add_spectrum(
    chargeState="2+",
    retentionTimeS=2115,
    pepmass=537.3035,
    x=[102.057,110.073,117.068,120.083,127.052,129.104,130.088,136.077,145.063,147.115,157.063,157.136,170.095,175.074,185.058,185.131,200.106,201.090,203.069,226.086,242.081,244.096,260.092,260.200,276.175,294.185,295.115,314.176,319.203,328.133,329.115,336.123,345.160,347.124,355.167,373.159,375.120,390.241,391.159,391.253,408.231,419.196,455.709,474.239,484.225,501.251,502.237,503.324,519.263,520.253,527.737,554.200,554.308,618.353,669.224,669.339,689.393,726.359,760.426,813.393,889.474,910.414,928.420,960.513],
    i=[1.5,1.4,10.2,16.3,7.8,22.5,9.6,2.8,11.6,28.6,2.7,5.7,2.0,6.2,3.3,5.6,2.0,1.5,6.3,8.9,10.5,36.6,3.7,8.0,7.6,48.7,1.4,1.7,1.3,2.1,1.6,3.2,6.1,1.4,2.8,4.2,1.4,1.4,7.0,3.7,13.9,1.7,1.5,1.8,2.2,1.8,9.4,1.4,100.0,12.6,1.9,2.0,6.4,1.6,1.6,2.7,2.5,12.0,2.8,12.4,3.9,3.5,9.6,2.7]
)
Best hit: LAEAADLATAK - probable
Modifications: none
Chemical formula: C46H80N12O17
Calculated monoisotopic mass: 1072.5764 Da
Bonds covered: 9 of 10
Residues the ladder does not order: T9-A10
Marked peaks: 147.12 is y1, 129.10 is y1-18, 130.09 is y1-17, 157.14 is a2, 185.13 is b2, 889.47 is y9, 760.43 is y8, 960.51 is y10, 689.39 is y7, 314.18 is b3, 618.35 is y6, 102.06 is imm E, 503.32 is y5, 390.24 is y4, 319.20 is y3
Probable co-eluting peptide: GSDSGDYMLK (2+), giving 145.06 is b2, 260.09 is b3, 260.20 is y2, 347.12 is b4, 554.31 is y4, 669.34 is y5, 726.36 is y6, 813.39 is y7, 928.42 is y8

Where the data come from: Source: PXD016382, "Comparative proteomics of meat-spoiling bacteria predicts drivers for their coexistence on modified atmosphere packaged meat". The sample: material: bacterial cells; medium: meat simulation medium; time: exponential growth phase. Protease: trypsin. Acquisition: HCD on Q Exactive HF-X.